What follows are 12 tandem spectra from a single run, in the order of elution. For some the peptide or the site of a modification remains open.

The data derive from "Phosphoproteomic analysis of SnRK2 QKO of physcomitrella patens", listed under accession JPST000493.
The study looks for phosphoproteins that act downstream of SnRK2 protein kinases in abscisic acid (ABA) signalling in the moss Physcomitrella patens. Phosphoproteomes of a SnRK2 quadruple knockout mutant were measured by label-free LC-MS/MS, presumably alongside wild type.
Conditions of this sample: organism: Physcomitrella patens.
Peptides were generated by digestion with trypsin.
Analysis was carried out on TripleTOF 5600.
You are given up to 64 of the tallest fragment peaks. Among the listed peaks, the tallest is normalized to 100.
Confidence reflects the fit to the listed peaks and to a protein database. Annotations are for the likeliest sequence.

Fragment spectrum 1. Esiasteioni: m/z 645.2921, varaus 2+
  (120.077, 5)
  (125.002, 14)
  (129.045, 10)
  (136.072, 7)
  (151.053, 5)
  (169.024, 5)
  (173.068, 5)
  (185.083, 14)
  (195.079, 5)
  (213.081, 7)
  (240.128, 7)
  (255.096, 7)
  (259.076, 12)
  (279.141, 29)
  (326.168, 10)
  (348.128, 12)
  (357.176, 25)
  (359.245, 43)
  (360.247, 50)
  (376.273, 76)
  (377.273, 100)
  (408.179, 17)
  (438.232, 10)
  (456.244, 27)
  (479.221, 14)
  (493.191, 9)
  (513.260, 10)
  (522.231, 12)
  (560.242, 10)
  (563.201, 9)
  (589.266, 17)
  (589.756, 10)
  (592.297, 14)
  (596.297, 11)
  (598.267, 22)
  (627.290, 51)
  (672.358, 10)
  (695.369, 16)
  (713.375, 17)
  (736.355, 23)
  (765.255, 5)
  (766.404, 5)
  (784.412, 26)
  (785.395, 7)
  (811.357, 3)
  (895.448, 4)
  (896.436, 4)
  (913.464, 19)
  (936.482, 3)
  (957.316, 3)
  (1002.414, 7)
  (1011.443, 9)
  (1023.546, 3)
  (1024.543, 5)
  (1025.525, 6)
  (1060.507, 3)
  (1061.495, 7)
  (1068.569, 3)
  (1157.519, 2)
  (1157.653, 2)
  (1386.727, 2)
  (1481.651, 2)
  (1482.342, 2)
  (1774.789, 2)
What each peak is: y2 = 279.141; y3 = 408.179; y4 = 479.221; y5 = 592.297; y7 = 736.355; y9 = 1002.414; b8 = 811.357; b10 = 1011.443; y7-CH4SO = 672.358; b4-H3PO4 = 357.176; b5-H3PO4 = 456.244; b6-H3PO4 = 513.260; b8-H3PO4 = 713.375; b9-H3PO4 = 784.412; b10-H3PO4 = 913.464; b11-H3PO4 = 1060.507; parent-H3PO4(2+) = 596.297
Best candidate: SSLS[Phospho]VGSLAEM[Oxidation]L [80%]; or S[Phospho]SLSVGSLAEM[Oxidation]L [5%]
The site of the modification is ambiguous.

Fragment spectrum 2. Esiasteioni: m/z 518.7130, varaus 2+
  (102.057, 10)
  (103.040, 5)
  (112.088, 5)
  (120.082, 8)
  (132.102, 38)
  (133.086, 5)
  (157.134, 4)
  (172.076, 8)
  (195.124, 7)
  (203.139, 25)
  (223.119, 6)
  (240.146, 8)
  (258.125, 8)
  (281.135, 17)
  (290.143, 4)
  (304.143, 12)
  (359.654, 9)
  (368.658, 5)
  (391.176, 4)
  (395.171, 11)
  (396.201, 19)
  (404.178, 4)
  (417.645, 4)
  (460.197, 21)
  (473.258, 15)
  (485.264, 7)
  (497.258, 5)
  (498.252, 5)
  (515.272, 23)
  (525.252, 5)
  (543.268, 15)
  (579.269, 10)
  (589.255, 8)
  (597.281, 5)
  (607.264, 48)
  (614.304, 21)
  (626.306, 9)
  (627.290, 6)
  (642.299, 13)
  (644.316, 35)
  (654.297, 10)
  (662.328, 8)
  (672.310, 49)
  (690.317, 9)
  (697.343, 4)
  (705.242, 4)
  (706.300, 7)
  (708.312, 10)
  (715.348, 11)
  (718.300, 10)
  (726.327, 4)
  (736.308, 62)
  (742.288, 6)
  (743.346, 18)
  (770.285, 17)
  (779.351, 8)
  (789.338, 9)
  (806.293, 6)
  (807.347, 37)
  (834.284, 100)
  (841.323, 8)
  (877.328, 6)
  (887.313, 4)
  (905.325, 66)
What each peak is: y1 = 132.102; y2 = 203.139; b2 = 304.143; b3 = 391.176; b5 = 705.242; b6 = 834.284; b6(2+) = 417.645; b7 = 905.325; b2-CH4SO = 240.146; b4-H3PO4 = 460.197; b5-H3PO4 = 607.264; b6-H3PO4 = 736.308; b6-CH4SO = 770.285; b6-H3PO4(2+) = 368.658; b7-H3PO4 = 807.347; b7-CH4SO = 841.323; b7-H2O = 887.313; b7-H3PO4(2+) = 404.178; a6 = 806.293; a7 = 877.328; R-NH3 immonium = 112.088; F immonium = 120.082
Best candidate: RM[Oxidation]SS[Phospho]FEAL [80%]; or RM[Oxidation]S[Phospho]SFEAL [15%]
The site of the modification is ambiguous.

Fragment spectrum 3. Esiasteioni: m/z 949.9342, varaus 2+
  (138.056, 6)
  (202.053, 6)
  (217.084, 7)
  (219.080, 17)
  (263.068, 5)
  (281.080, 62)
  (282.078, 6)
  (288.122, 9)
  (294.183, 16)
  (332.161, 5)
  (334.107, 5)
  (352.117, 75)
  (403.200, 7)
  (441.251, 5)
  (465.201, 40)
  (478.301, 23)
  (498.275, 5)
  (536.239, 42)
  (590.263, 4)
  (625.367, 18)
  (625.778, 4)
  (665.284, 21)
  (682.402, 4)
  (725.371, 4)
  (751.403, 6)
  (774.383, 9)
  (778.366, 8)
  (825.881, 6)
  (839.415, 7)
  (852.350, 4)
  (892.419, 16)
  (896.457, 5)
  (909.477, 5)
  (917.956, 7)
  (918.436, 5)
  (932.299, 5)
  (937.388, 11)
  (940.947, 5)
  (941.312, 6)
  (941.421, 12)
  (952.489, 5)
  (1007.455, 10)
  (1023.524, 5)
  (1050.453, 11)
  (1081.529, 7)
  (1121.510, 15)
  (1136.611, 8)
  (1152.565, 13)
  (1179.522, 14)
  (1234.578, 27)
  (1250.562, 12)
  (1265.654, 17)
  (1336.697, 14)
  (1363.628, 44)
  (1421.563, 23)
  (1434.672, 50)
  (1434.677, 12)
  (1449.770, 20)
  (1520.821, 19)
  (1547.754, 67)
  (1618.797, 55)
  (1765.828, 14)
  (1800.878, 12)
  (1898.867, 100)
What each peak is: y2 = 281.080; y3 = 352.117; y4 = 465.201; y5 = 536.239; y6 = 665.284; y7 = 778.366; y8 = 892.419; y13 = 1421.563; b5 = 478.301; b6 = 625.367; b7 = 682.402; b10 = 1007.455; b11 = 1121.510; b12 = 1234.578; b13 = 1363.628; b14 = 1434.672; b15 = 1547.754; b16 = 1618.797; b17 = 1765.828; y2-CH4SO = 217.084; y2-H2O = 263.068; y3-CH4SO = 288.122; y3-H2O = 334.107; b8-H3PO4 = 751.403; b10-H3PO4 = 909.477; b11-H3PO4 = 1023.524; b12-H3PO4 = 1136.611; b13-H3PO4 = 1265.654; b14-H3PO4 = 1336.697; b15-H3PO4 = 1449.770; b16-H3PO4 = 1520.821; parent-NH3(2+) = 941.421; parent = 1898.867; AM[Oxidation] internal = 219.080; PPV internal = 294.183; ALAM[Oxidation] internal = 403.200; PPVF internal = 441.251; PPVFG internal = 498.275
Best candidate: LAPPVFGS[Phospho]SANLEALAM[Oxidation]D [75%]; or LAPPVFGSS[Phospho]ANLEALAM[Oxidation]D [25%]
The site of the modification is ambiguous.

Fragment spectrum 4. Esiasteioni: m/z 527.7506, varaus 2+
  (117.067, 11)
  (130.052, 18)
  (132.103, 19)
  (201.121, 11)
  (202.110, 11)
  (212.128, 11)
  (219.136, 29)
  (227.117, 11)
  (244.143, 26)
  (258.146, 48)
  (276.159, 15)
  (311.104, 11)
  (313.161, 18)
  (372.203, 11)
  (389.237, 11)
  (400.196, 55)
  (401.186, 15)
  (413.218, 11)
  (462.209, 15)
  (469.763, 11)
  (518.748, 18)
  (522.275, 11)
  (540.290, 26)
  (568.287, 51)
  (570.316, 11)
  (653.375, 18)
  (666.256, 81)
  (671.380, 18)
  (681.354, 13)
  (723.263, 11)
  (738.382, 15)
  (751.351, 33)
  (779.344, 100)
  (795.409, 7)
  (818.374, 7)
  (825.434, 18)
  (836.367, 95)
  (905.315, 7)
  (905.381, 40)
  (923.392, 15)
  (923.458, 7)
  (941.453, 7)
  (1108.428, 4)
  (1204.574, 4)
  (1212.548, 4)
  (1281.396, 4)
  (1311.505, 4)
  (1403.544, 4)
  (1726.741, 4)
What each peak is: y1 = 132.103; y2 = 219.136; y3 = 276.159; y4 = 389.237; b2 = 244.143; b6 = 666.256; b7 = 779.344; b8 = 836.367; b9 = 923.392; b9(2+) = 462.209; y2-H2O = 201.121; y3-H2O = 258.146; b2-NH3 = 227.117; b3-H3PO4 = 313.161; b4-H3PO4 = 400.196; b6-H3PO4 = 568.287; b8-H3PO4 = 738.382; b9-H3PO4 = 825.434; b9-H2O = 905.381; b9-H3PO4(2+) = 413.218; a7 = 751.351; parent-H2O(2+) = 518.748
Best candidate: SRS[Phospho]SPALGSL [55%]; or SRSS[Phospho]PALGSL [45%]
The site of the modification is ambiguous.

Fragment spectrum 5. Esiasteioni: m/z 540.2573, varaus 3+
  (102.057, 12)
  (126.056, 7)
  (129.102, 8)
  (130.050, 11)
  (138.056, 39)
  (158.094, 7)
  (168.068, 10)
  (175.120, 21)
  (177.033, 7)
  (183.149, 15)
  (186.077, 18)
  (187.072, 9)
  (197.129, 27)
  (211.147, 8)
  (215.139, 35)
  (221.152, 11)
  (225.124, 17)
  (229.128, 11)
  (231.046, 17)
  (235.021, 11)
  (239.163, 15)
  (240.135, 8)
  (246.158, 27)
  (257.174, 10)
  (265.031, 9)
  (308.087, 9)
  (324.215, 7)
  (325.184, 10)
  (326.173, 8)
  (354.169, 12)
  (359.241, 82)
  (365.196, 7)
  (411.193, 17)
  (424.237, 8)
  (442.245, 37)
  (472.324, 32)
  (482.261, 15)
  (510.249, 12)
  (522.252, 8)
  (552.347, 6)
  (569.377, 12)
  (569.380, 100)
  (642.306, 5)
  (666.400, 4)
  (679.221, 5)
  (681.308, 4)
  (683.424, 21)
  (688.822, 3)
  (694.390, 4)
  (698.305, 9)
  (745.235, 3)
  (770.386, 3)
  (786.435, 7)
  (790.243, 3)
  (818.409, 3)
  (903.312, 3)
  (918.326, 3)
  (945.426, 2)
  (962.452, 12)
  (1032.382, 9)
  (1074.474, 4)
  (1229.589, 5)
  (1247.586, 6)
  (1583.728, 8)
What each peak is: y1 = 175.120; y2 = 246.158; y3 = 359.241; y4 = 472.324; y5 = 569.377; y6 = 683.424; y9 = 1247.586; y10(2+) = 688.822; y1-NH3 = 158.094; y2-NH3 = 229.128; y5-NH3 = 552.347; y6-NH3 = 666.400; y7-NH3 = 1074.474; b2-H2O = 225.124; b3-H2O = 354.169; b4-H2O = 411.193; b5-H2O = 510.249; b6-H2O = 918.326; b7-H2O = 1032.382; a1 = 102.057; a2 = 215.139; PI-CO internal = 183.149; EG internal = 187.072; PI internal = 211.147; GVC[Glutathione]N internal = 679.221
Best candidate: ELEGVC[Glutathione]NPIIAR [90%]
Matched intensity: 44% | Bond coverage: 8 of 11

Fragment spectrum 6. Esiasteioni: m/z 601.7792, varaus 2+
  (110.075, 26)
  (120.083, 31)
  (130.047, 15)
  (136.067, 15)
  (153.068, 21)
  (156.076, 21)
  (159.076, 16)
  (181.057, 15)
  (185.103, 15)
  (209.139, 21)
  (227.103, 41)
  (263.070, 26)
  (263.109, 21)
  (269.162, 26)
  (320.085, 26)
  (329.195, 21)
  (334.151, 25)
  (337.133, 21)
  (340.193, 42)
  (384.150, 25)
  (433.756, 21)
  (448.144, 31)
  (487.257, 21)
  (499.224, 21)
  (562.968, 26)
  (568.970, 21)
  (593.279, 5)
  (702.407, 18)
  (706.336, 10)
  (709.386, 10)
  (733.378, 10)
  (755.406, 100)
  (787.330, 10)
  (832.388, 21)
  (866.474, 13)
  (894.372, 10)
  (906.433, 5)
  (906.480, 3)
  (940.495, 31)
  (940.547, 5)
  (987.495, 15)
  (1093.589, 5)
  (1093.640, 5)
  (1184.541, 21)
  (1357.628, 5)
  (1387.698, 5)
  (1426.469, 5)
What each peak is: y1 = 156.076; y2 = 269.162; y6 = 755.406; y8 = 940.495; b2 = 263.070; b4 = 448.144; b7 = 787.330; b4-CH4SO = 384.150; PELF internal = 487.257; F immonium = 120.083
Best candidate: M[Oxidation]DGQPELFIH [99%]
Matched intensity: 35% | Bond coverage: 5 of 9 | Cleavage: one end was not made by the enzyme

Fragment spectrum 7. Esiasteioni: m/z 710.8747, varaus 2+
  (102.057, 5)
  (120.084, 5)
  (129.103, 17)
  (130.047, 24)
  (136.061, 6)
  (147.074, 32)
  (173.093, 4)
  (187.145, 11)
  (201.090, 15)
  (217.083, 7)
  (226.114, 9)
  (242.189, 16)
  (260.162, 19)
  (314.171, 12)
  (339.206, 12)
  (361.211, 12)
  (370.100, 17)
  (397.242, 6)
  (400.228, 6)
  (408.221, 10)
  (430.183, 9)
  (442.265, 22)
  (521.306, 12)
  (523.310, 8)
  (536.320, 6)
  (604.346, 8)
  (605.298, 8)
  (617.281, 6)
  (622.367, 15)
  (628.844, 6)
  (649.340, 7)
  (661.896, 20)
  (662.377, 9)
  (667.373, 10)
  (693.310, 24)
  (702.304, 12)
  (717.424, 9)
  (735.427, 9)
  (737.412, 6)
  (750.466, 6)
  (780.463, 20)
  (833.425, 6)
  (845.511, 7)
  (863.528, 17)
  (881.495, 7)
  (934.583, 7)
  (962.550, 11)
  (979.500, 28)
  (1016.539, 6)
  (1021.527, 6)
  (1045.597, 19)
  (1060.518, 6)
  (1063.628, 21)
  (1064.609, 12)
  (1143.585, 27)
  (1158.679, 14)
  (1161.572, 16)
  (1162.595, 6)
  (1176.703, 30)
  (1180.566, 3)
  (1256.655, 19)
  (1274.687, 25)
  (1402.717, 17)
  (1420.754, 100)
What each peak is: y1 = 147.074; y2 = 260.162; y3 = 361.211; y8 = 979.500; b2 = 201.090; b3 = 314.171; b4 = 442.265; b6 = 667.373; b7 = 780.463; b10 = 1161.572; b11 = 1274.687; y8-H3PO4 = 881.495; b5-H2O = 521.306; b9-H3PO4 = 962.550; b10-H3PO4 = 1063.628; b10-H2O = 1143.585; b11-H3PO4 = 1176.703; b11-H2O = 1256.655; b11-H2O(2+) = 628.844; a2 = 173.093; parent-H3PO4(2+) = 661.896; parent = 1420.754; LK internal = 242.189; PQL internal = 339.206; E immonium = 102.057
Best candidate: AELKPQLS[Phospho]LTIQ [99%]
Matched intensity: 56% | Bond coverage: 8 of 11 | Cleavage: one end was not made by the enzyme

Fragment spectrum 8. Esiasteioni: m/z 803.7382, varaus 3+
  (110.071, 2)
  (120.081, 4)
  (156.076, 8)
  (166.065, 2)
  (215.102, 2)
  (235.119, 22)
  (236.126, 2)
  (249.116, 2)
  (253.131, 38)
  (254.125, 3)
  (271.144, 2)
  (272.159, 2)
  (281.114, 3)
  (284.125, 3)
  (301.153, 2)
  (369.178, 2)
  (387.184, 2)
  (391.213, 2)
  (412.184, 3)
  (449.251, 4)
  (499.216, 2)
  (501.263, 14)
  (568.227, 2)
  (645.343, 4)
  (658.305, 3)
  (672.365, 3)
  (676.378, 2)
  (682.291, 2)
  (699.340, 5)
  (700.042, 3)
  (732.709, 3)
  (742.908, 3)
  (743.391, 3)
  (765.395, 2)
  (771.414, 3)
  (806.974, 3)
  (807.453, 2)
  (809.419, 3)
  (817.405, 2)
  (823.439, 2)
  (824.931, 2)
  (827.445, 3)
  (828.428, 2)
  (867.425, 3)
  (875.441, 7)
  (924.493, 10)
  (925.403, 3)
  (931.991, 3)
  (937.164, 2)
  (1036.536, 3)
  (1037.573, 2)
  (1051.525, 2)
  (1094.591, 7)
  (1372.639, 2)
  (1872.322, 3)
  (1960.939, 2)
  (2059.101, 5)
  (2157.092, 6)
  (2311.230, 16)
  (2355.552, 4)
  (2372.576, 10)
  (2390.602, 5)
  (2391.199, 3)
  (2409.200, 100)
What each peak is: y1 = 156.076; y2 = 253.131; y4 = 449.251; y6 = 676.378; y7 = 823.439; y8 = 924.493; y9 = 1037.573; y10 = 1094.591; y14(2+) = 742.908; b2 = 215.102; b8 = 925.403; b12(2+) = 658.305; b13 = 1372.639; b16(2+) = 867.425; b18 = 1960.939; b20 = 2157.092; y2-H2O = 235.119; b3-H3PO4 = 284.125; b4-H3PO4 = 412.184; b5-H3PO4 = 499.216; b7-H3PO4 = 699.340; b17-H3PO4(2+) = 875.441; b18-H3PO4(2+) = 931.991; b20-H3PO4 = 2059.101; parent = 2409.200; GIT internal = 272.159; H immonium = 110.071; F immonium = 120.081
Best candidate: VDS[Phospho]QSSLKPVGHGITFNLPVPH [70%]; or VDSQS[Phospho]SLKPVGHGITFNLPVPH [15%]; or VDSQSS[Phospho]LKPVGHGITFNLPVPH [15%]
The site of the modification is ambiguous.

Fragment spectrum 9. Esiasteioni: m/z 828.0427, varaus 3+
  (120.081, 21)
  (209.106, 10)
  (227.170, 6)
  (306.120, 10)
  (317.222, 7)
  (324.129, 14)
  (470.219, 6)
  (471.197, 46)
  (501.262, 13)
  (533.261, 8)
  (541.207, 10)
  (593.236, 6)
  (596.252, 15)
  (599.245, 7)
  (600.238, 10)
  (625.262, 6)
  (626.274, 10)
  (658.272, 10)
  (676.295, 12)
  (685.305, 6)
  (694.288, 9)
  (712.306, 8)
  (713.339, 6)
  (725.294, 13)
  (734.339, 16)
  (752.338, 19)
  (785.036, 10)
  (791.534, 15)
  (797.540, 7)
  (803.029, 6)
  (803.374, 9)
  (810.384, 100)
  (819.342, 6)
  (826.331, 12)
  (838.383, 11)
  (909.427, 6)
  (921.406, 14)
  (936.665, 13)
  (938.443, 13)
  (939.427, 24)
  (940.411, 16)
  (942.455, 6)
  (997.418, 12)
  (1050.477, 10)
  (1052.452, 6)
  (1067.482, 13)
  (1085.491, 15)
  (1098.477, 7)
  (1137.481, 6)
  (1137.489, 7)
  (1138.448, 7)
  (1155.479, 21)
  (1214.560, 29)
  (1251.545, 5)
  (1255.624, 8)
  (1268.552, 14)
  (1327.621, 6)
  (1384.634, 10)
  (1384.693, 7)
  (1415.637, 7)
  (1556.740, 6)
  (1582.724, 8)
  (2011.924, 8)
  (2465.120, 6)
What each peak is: y3 = 317.222; y4 = 725.294; y5 = 838.383; y6 = 939.427; y6(2+) = 470.219; y7 = 1067.482; y8 = 1214.560; y9 = 1327.621; y10 = 1384.634; y17 = 2011.924; y19(2+) = 1137.489; b2 = 209.106; b3 = 324.129; b4 = 471.197; b6 = 625.262; b7 = 712.306; b10 = 997.418; b11 = 1098.477; b12 = 1155.479; b13 = 1268.552; b14 = 1415.637; y6-H2O = 921.406; y7-NH3 = 1050.477; y11-H2O(2+) = 734.339; b3-H2O = 306.120; b7-H2O = 694.288; b12-H2O = 1137.481; b12-NH3 = 1138.448; b13-NH3 = 1251.545; b13-NH3(2+) = 626.274; F immonium = 120.081
Best candidate: HADFPGSNNGTGLFQTIC[Glutathione]GLK [90%]
Matched intensity: 49% | Bond coverage: 14 of 20

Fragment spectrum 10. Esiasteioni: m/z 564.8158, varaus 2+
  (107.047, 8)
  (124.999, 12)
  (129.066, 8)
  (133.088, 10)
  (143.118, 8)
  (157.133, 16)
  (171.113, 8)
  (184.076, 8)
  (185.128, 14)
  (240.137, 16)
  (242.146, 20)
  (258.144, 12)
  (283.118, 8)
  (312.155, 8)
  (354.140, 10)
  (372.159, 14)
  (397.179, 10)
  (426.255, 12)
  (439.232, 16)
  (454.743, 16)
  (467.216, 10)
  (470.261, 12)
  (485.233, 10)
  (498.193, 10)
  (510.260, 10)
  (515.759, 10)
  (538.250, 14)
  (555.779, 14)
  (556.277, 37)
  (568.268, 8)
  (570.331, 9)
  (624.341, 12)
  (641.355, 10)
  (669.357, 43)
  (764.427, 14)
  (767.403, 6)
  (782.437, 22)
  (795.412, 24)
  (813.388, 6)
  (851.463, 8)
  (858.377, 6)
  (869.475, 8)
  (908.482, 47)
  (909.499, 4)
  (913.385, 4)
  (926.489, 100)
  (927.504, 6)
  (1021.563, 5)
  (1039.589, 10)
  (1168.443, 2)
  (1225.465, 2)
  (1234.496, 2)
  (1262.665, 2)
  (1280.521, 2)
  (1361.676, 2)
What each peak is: b2 = 185.128; b3 = 242.146; b7 = 556.277; b8 = 669.357; b9 = 782.437; b10 = 869.475; b11 = 926.489; b12 = 1039.589; b9-H2O = 764.427; b10-H2O = 851.463; b11-H2O = 908.482; b12-H2O = 1021.563; a2 = 157.133; AG internal = 129.066; GL-CO internal = 143.118; GL internal = 171.113; LSG-H2O internal = 240.137; LSG internal = 258.144
Best candidate: LAGAAGDILSGLA [99%]
Matched intensity: 55% | Bond coverage: 8 of 12 | Cleavage: one end was not made by the enzyme

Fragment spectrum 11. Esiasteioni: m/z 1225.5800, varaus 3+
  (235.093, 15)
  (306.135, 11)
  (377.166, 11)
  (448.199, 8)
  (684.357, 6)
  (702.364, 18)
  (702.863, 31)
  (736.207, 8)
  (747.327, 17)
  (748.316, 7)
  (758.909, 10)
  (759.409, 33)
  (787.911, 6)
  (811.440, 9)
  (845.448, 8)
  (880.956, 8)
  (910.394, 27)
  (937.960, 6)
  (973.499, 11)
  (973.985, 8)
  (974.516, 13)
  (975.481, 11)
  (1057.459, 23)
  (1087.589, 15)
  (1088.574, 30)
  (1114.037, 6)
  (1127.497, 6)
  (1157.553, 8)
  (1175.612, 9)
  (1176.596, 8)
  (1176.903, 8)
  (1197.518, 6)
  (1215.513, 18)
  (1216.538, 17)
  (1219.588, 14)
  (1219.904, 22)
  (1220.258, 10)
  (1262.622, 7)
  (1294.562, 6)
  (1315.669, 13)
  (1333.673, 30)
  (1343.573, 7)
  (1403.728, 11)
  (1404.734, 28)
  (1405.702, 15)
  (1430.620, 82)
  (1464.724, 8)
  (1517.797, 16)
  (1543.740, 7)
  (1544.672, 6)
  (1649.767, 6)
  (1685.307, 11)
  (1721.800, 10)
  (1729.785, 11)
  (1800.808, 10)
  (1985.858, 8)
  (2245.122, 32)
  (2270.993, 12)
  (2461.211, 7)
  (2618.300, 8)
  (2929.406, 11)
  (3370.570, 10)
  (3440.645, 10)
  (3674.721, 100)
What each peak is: y2 = 235.093; y3 = 306.135; y4 = 377.166; y5 = 448.199; y9 = 747.327; y10 = 910.394; y11 = 1057.459; y13 = 1215.513; y14 = 1343.573; y15 = 1430.620; y18 = 1729.785; y19 = 1800.808; y21 = 1985.858; y24 = 2270.993; b6 = 684.357; b8 = 975.481; b9 = 1088.574; b10 = 1175.612; b11 = 1262.622; b12 = 1333.673; b13 = 1404.734; b13(2+) = 702.863; b14 = 1517.797; b14(2+) = 759.409; b15(2+) = 787.911; b17(2+) = 880.956; b18(2+) = 937.960; b19(2+) = 973.499; b22 = 2245.122; b26 = 2618.300; b28(2+) = 1464.724; b33(2+) = 1649.767; b34(2+) = 1685.307; b35 = 3440.645; y13-H2O = 1197.518; b12-H2O = 1315.669; b22-H2O(2+) = 1114.037; b23-H2O(2+) = 1157.553; parent-H2O(3+) = 1219.588; parent-NH3(3+) = 1219.904; parent = 3674.721
Best candidate: RVQ[Deamidated]LADQYLSSAALGDANADAISQGTFYGGGQAAASE [60%]; or RVQLADQ[Deamidated]YLSSAALGDANADAISQGTFYGGGQAAASE [10%]
The site of the modification is ambiguous.

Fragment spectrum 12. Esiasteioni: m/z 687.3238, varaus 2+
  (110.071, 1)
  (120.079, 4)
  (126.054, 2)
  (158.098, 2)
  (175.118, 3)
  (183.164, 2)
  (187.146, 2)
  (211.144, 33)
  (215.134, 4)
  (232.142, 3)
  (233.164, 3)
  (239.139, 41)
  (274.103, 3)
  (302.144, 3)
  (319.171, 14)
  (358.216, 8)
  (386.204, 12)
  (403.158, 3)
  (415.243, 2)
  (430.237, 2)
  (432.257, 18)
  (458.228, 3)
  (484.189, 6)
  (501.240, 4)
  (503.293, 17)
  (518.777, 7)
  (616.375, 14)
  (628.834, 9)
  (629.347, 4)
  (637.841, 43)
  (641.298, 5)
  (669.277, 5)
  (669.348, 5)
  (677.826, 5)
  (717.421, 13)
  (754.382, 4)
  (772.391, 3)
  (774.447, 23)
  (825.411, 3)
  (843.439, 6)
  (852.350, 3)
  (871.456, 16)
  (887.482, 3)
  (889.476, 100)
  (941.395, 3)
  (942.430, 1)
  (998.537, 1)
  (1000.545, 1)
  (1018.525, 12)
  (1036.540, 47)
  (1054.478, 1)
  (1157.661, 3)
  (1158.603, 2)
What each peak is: y1 = 175.118; y3 = 432.257; y4 = 503.293; y5 = 616.375; y7 = 774.447; b9 = 941.395; parent-H3PO4(2+) = 637.841; parent-H2O(2+) = 677.826
Best candidate: AAM[Oxidation]T[Phospho]QSALAKER picked at isotope +1 [20%]; or SLKC[Carbamidomethyl]LRES[Phospho]SGR picked at isotope +1 [10%]
Another sequence also explains some of the peaks.